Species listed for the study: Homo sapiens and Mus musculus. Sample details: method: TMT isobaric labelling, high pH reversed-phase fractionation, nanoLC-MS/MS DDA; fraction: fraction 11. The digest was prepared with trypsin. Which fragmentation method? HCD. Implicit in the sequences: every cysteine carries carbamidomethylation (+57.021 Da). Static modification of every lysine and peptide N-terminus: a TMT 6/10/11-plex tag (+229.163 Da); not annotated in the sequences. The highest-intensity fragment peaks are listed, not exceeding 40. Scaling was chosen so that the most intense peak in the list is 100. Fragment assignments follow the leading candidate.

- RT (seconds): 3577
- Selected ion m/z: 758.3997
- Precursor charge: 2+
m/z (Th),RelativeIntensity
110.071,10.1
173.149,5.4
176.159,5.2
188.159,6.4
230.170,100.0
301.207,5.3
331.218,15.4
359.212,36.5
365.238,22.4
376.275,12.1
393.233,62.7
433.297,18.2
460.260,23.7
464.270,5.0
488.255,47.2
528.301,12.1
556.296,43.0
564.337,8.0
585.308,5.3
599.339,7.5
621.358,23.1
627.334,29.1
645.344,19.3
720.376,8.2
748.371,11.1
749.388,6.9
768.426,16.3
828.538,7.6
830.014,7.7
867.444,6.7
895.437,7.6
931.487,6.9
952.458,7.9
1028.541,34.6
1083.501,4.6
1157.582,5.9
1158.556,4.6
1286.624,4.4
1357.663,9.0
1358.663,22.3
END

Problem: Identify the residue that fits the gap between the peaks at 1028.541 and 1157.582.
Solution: The spacing comes out at 129.041. That corresponds to glutamate (E), residue mass 129.043.

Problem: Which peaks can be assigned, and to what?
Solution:
- cleaved tag, 230.170
- a1, 331.218
- b1, 359.212
- y1, 376.275
- y2, 433.297
- a2, 460.260
- b2, 488.255
- y3, 564.337
- b3, 585.308
- y4, 621.358
- a4, 720.376
- b4, 748.371
- p-H2O++, 749.388
- y5, 768.426
- a5, 867.444
- b5, 895.437
- y6, 931.487
- b6, 952.458
- y7, 1028.541
- b7, 1083.501
- y8, 1157.582

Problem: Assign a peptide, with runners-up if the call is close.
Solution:
1. EEPYFGMGK (0.99)

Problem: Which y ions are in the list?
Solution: y1, y2, y3, y4, y5, y6, y7 and y8.

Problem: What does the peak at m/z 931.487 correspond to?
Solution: You are looking at y6 at m/z 931.487, which corresponds to the last 6 residues (YFGMGK), charge 1+.

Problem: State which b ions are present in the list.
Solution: b1, b2, b3, b4, b5, b6 and b7.

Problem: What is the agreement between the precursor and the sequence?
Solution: Taking 758.3995 as the calculated m/z, the error equals +0.2 ppm.